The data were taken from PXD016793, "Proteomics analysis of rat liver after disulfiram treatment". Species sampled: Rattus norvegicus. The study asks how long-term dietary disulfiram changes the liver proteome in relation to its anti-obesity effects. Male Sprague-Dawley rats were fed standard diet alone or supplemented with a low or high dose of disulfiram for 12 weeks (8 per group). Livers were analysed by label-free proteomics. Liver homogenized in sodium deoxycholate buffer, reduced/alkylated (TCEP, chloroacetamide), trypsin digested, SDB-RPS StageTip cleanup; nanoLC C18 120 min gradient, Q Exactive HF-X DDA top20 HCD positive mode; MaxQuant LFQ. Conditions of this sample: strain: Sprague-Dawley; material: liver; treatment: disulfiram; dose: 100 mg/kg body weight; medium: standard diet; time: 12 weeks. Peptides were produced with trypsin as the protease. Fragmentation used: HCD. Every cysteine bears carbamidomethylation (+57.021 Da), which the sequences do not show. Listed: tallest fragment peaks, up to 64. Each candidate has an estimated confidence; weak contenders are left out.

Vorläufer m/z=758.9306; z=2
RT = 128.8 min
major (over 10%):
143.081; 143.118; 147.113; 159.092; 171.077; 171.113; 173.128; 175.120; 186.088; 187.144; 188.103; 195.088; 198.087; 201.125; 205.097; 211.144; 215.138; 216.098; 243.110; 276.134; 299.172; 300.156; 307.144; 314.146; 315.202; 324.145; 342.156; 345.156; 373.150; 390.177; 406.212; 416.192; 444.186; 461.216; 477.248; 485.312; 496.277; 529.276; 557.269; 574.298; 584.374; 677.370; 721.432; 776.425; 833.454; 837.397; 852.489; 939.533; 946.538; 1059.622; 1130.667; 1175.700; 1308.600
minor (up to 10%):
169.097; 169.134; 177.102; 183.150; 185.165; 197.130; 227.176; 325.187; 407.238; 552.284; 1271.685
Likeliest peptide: HGFPLIGSLVYSVK
Estimated confidence: 0.99
Mods: none
Chemical formula: C73H113N17O18
Theoretical neutral mass: 1515.8449 Da
Intensity explained: 22%
Cleavages seen: 7 of 13
Protein match: NXPE family member 4 (Nxpe4, Q5XI89)
Protein positions: 396-409
Taxon: Rattus norvegicus
Fragment annotation: y1 +K = 147.113, y4 +YSV = 496.277, y8 = 852.489, y11 +PLI = 1175.700, b2 +HG = 195.088, b3 +F = 342.156, b5 +PL = 552.284, b12 = 1271.685, y3-H2O = 315.202, b3-H2O = 324.145